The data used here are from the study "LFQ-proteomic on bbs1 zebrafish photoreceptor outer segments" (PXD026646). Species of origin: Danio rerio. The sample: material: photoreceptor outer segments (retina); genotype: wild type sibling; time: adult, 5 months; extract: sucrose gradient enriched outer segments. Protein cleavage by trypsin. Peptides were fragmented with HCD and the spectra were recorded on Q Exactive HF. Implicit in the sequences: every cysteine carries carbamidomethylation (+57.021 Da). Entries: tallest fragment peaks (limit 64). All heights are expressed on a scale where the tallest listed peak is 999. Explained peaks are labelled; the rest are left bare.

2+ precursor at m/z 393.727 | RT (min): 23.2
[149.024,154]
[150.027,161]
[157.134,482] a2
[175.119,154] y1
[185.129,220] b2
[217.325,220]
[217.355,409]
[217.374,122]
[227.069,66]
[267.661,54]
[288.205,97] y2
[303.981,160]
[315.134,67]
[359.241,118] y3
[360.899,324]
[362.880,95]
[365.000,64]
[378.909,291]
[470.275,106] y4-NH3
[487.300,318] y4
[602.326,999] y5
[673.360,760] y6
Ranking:
* LADQAIR (prob. 99%)
Mods: none
Chemical formula: C33H59N11O11
Monoisotopic mass: 785.4396 Da
From protein: P-type phospholipid transporter (abca4b, F1R045)
Residues: 505-511
Protein's organism: Danio rerio
Neutral mass: 785.439 Da
Residues the ladder does not order: none